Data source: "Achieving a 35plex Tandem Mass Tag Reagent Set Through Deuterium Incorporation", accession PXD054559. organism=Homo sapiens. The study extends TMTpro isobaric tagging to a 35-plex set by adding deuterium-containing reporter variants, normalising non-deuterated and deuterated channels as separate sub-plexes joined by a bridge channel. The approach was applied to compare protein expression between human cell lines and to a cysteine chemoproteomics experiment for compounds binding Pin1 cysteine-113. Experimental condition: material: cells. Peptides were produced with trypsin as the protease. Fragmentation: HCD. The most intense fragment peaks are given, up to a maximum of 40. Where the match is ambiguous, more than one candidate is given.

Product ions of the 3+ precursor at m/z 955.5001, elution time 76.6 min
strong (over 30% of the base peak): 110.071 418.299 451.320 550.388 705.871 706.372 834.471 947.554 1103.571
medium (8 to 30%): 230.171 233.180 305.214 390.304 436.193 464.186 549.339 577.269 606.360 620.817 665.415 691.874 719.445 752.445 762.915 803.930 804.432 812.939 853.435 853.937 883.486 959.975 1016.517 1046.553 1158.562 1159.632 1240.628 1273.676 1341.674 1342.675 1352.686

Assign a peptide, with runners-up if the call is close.
[TMTpro]-IMGLDLPDGGHLTHGYMSDVK[TMTpro] [99%]

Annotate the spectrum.
110.071 is imm H; 305.214 is tag ion; 390.304 is a1; 418.299 is b1; 451.320 is y1; 464.186 is int(PDGGH); 549.339 is b2; 550.388 is y2; 577.269 is int(PDGGHL); 606.360 is b3; 620.817 is y8++; 665.415 is y3; 705.871 is b11++; 706.372 is b11++ M+1; 719.445 is b4; 752.445 is y4; 803.930 is b13-H2O++; 804.432 is b13-H2O++ M+1; 812.939 is b13++; 834.471 is b5; 853.435 is y13++; 853.937 is y13++ M+1; 883.486 is y5; 947.554 is b6; 1046.553 is y6; 1103.571 is y7; 1159.632 is b8; 1240.628 is y8; 1273.676 is b10; 1341.674 is y9; 1342.675 is y9 M+1